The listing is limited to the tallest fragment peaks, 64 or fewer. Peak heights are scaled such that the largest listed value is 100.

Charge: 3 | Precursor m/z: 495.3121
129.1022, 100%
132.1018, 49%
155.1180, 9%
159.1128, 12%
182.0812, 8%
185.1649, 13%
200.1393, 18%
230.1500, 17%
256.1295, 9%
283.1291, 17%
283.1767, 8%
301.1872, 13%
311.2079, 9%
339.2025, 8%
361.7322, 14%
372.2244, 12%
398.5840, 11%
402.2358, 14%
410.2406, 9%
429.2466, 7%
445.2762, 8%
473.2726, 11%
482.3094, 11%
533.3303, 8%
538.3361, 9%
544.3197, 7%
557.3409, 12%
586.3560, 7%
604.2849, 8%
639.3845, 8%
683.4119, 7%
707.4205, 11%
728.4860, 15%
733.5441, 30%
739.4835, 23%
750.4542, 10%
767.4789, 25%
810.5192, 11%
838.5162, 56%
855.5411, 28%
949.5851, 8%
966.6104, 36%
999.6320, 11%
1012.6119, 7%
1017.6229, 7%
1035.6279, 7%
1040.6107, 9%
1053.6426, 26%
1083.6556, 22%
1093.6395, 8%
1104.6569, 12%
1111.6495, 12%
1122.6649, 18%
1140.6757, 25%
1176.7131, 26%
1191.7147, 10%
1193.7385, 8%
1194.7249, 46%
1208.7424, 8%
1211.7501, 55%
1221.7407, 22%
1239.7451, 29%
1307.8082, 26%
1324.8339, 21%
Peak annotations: b_9 838.52, a_13 1211.75, y_1 132.10, b_10 966.61, b_13 1239.75, b_11 1053.64, b_12 1140.68, b_8 767.48, a_8 739.48, b_13-H2O 1221.74, b_12-H2O 1122.66, b_2 200.14, int KSSV 402.24, b_3 301.19, b_6 557.34, int ATKA 372.22, b_5-H2O 482.31, a_9 810.52, b_8-NH3 750.45, b_10-NH3 949.59, int AGPI 339.20, b_3-H2O 283.18, b_11-H2O 1035.63
Rank 1: KATKAGPIAKSSVIL, secure, 99%
Elemental formula: C67H122N18O19
Monoisotopic mass: 1482.9134 Da
Precursor error: +0.7 ppm
Share of listed intensity explained: 44%
Bonds covered: 10 of 14
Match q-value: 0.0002
From protein: Probable elongation factor 1-beta/1-delta 2 (eef-1B.2, Q9U2H9)
Position in protein: 167-181
Neutral mass: 1482.914 Da

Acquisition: The sample was prepared from Caenorhabditis elegans. Sample details: strain: syp-4::ha(ie29); gfp::cosa-1(meIs8); genotype: HA-tagged SYP-4, GFP-tagged COSA-1; material: meiotic nuclei from germline; time: young adult (48 hours after L1); medium: peptone-enriched nematode growth medium with E. coli OP50; treatment: bait: anti-HA antibody (SYP-4::HA); extract: anti-HA immunoprecipitation, in-gel digestion. For digestion, chymotrypsin was used.